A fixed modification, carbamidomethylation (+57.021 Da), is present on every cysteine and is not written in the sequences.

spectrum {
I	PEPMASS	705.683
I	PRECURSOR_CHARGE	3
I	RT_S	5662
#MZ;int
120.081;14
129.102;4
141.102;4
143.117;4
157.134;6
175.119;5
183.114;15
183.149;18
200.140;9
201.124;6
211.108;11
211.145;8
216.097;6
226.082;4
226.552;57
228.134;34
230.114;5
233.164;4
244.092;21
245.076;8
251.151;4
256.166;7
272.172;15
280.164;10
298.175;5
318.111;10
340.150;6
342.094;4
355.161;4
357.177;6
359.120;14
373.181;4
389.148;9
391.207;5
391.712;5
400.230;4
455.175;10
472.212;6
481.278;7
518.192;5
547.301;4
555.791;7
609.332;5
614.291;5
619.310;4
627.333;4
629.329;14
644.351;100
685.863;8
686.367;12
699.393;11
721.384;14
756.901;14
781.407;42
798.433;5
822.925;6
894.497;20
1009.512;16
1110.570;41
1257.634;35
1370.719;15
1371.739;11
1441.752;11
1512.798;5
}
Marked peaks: {"120.081": "imm. F", "175.119": "y1", "200.140": "a2", "211.108": "b2-17", "216.097": "internal-NE-28", "226.082": "internal-NE-18", "228.134": "b2", "244.092": "internal-NE", "245.076": "internal-ED", "251.151": "internal-IH", "256.166": "internal-AAL", "272.172": "y2", "318.111": "internal-DMA", "340.150": "b3-17", "357.177": "b3", "359.120": "internal-NED", "389.148": "internal-DMAA", "391.207": "y6^2", "391.712": "y6^2 M+1", "400.230": "y3", "455.175": "b4-17", "472.212": "b4", "547.301": "y4", "555.791": "y9^2", "627.333": "y5-17", "629.329": "y10^2", "644.351": "y5", "685.863": "y11^2", "686.367": "y11^2 M+1", "721.384": "y12^2", "756.901": "y13^2", "781.407": "y6", "894.497": "y7", "1009.512": "y8", "1110.570": "y9", "1257.634": "y10", "1370.719": "y11", "1441.752": "y12", "1512.798": "y13"}
Best match: INEDMAALFTDIHPFQPR
Estimated probability: 99%
Runners-up: n/a
PTMs: none
Calculated monoisotopic mass: 2114.0255 Da
Explained intensity: 73%
Backbone bonds with an ion: 16 of 17
Neutral mass: 2114.027 Da

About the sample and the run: The sample was taken from Fervidobacterium changbaicum. Sample details: strain: CBS-1; genome: CP026721. Proteins were digested with trypsin. Tandem mass spectra were obtained on Orbitrap Exploris 480.